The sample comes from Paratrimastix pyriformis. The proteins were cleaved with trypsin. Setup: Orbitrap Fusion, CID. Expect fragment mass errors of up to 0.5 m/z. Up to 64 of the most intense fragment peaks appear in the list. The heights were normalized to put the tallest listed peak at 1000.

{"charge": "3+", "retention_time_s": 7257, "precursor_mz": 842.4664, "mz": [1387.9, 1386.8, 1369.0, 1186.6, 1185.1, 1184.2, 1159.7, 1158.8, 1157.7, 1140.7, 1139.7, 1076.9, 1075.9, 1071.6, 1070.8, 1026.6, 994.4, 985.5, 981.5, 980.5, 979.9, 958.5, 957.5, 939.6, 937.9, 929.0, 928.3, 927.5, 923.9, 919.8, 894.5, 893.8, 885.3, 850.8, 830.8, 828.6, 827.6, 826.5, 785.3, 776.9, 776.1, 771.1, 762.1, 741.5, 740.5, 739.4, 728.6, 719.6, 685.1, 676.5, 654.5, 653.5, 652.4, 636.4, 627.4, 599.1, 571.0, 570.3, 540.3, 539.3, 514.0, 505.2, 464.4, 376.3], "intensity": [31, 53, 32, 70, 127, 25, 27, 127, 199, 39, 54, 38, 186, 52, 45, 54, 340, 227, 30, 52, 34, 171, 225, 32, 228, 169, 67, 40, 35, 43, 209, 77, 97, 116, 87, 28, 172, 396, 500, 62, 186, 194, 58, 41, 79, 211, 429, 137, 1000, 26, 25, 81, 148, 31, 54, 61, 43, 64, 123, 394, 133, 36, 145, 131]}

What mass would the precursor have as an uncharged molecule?
The m/z less the proton mass (1.00728), all multiplied by 3, is 2524.377 Da.

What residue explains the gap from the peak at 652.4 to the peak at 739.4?
The distance between the peaks is 87.0, which fits the residue mass of serine (S), 87.0.

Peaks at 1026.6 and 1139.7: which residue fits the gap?
The gap equals 113.1 and corresponds to leucine or isoleucine (L/I), which has a residue mass of 113.1.

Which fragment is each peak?
- y1, 376.3
- y2, 539.3
- y3, 652.4
- y4, 739.4
- y5, 826.5
- y6, 957.5
- y8, 1157.7
- y11, 1386.8
- b6, 927.5
- b6 2+, 464.4
- b7, 1026.6
- b7 2+, 514.0
- b8, 1139.7
- b10 2+, 627.4
- b11 2+, 685.1
- b12 2+, 728.6
- b13 2+, 785.3
- b14 2+, 850.8
- b16 2+, 937.9
- b17 2+, 994.4
- b18 2+, 1075.9
- y6-H2O, 939.6
- b12-H2O 2+, 719.6
- b13-H2O 2+, 776.1
- y2 isotope, 540.3
- y3 isotope, 653.5
- y4 isotope, 740.5
- y5 isotope, 827.6
- y6 isotope, 958.5
- y8 isotope, 1158.8
- y11 isotope, 1387.9

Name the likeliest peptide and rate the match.
[+229.1629]-RQNLGEVLGGDSLMSSLYK[+229.1629], probability 99%

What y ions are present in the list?
y1, y2, y3, y4, y5, y6, y8 and y11.

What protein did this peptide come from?
Transmembrane 9 superfamily member (PAPYR_2327, A0ABQ8UQ47), residues 68 to 86.